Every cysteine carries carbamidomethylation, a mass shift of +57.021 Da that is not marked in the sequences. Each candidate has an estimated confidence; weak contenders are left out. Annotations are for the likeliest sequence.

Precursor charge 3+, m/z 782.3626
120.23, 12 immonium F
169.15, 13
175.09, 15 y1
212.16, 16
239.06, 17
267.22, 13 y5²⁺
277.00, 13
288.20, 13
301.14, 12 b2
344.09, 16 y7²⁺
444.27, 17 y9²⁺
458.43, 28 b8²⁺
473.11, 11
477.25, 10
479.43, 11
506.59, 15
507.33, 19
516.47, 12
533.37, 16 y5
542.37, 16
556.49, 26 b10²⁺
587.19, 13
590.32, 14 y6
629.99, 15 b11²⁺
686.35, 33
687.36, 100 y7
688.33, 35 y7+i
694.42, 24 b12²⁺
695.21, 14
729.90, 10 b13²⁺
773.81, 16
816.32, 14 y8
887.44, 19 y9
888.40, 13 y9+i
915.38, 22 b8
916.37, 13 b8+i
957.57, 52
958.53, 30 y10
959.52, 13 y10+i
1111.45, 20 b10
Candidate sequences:
* YHSEHGGFPVFEAAEPGPGFGR, probability 0.99
Chemical formula: C108H145N29O31 | Calculated monoisotopic mass: 2344.0661 Da | Error: -0.1 ppm | Matched intensity: 63% | Backbone bonds with an ion: 11 of 21 | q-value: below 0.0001 | Protein: Acyl-coenzyme A thioesterase THEM4 (MSMEG_0760, A0QQH8) | Residues: 16-37 | Taxon: Mycolicibacterium smegmatis | Stretches of unproven order: Y1-H2, S3-F8, P9-V10, P18-G21

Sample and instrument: The analysed material came from Mycolicibacterium smegmatis. Sample conditions: material: whole cells; medium: Middlebrook 7H9; time: mid-exponential phase (OD600 0.8); genotype: nagA deletion mutant. The sample was digested using trypsin. MS instrument: Orbitrap Fusion. Fragment tolerance: 0.5 m/z.